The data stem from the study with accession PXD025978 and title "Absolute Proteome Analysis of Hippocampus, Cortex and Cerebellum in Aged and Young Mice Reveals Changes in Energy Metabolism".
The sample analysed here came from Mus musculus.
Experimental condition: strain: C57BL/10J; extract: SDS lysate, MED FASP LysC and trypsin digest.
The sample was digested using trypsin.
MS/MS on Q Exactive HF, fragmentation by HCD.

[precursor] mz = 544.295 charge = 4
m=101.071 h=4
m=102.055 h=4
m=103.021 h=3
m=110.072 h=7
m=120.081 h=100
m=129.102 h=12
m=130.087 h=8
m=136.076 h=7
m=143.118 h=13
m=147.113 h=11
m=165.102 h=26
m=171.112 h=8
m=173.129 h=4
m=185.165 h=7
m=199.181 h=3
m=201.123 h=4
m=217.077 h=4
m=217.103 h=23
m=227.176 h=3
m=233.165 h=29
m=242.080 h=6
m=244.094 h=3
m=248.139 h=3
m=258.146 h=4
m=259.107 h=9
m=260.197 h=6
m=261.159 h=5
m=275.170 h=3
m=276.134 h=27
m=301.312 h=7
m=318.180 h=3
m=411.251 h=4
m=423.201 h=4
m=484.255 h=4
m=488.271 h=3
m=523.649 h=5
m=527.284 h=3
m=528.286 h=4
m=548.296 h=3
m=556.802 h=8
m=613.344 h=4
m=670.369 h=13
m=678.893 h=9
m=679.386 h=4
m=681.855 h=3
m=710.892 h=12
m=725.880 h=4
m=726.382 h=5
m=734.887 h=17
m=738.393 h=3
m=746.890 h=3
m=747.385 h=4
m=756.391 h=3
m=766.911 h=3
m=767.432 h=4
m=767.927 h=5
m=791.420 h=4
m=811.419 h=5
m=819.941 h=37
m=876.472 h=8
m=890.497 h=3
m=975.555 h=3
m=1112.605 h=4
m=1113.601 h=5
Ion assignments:
- Imm-F, 120.081
- y14^2+, 819.941
- internal FI-28, 233.165
- b2, 276.134
- y12^2+, 734.887
- y11^2+, 670.369
- internal IG-28, 143.118
- y1-18, 129.102
- y1, 147.113
- b2-17, 259.107
- internal IG, 171.112
- y7, 876.472
- y9^2+, 556.802
- y1-17, 130.087
- Imm-H, 110.072
- y14-17^2+, 811.419
- internal FI, 261.159
- y12-17^2+, 726.382
- y9 M+1, 1113.601
- Imm-E, 102.055
- internal SL-28, 173.129
- y2-17, 258.146
- y9, 1112.605
- y10^2+, 613.344
- y13^2+, 791.420
- internal SL, 201.123
- y12-18^2+, 725.880
- Imm-Q, 101.071
- b3, 423.201
- y8, 975.555
- y9-17^2+, 548.296
- y2, 275.170
- a2, 248.139
- internal FIG, 318.180
- y8^2+, 488.271
- internal EN, 244.094
Candidate: FQFIGIENIHVMRNSLQK (almost certain)
Molecular formula: C98H156N28O26S; Explained intensity: 70%; Bond coverage: 12 of 17; From protein: Phosphatidylinositol-3-phosphate phosphatase MTMR7 (Mtmr7, Q9Z2C9); Residues: 268-285; Organism: Mus musculus